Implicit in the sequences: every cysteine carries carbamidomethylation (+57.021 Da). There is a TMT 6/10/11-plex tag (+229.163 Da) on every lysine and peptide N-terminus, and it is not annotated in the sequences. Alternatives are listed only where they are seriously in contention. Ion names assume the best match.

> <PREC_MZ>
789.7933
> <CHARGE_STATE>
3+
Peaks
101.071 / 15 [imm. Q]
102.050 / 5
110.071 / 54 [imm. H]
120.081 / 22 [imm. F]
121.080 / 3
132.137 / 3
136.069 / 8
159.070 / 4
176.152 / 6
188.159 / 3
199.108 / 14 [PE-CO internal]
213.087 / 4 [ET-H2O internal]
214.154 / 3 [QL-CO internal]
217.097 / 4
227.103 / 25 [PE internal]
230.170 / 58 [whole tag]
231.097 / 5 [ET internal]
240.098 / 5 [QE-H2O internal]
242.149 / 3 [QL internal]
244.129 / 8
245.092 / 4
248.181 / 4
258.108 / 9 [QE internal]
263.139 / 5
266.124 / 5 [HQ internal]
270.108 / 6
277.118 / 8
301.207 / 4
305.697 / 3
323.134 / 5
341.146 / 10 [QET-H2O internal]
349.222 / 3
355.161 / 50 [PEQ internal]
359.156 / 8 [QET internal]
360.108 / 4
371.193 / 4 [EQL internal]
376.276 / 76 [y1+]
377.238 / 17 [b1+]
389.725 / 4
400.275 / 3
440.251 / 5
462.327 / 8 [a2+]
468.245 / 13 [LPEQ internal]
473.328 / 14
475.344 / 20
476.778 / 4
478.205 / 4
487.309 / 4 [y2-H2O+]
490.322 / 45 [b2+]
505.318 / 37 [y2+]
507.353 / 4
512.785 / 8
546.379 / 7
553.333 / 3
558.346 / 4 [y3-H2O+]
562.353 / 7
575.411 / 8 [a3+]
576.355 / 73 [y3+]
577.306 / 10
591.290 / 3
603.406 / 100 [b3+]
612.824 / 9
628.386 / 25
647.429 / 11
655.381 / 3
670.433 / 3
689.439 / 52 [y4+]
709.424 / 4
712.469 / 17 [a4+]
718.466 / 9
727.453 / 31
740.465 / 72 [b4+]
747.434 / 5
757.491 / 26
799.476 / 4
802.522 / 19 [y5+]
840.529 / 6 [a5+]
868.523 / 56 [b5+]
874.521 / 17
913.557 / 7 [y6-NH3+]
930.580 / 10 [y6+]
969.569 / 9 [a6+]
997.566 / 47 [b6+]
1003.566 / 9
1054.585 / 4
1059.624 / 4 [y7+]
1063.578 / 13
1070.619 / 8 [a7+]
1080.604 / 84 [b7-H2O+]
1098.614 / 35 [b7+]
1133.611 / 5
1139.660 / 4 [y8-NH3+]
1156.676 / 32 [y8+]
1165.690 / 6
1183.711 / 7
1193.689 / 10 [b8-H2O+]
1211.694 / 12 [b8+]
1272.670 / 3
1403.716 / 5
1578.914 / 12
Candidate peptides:
- FLLHQETLPEQLLAEK (prob. 99%)
PTMs: only the fixed ones
Molecular formula: C104[13C]8H181N23[15N]2O30
Share of listed intensity explained: 74%
Bond coverage: 15 of 15
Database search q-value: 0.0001
From protein: Nuclear pore complex protein Nup133 (NUP133, Q8WUM0)
Protein positions: 1001-1016
Protein's organism: Homo sapiens
Order taken from the database: none

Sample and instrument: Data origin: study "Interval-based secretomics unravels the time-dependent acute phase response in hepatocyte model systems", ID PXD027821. Sample origin: Homo sapiens. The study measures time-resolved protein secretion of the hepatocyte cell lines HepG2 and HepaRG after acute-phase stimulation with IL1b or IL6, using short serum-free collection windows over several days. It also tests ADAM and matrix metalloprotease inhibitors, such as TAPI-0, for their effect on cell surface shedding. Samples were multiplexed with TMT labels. Sample conditions: material: secretome (cell culture supernatant). Protein cleavage by trypsin. Mass spectrometer used: Q Exactive.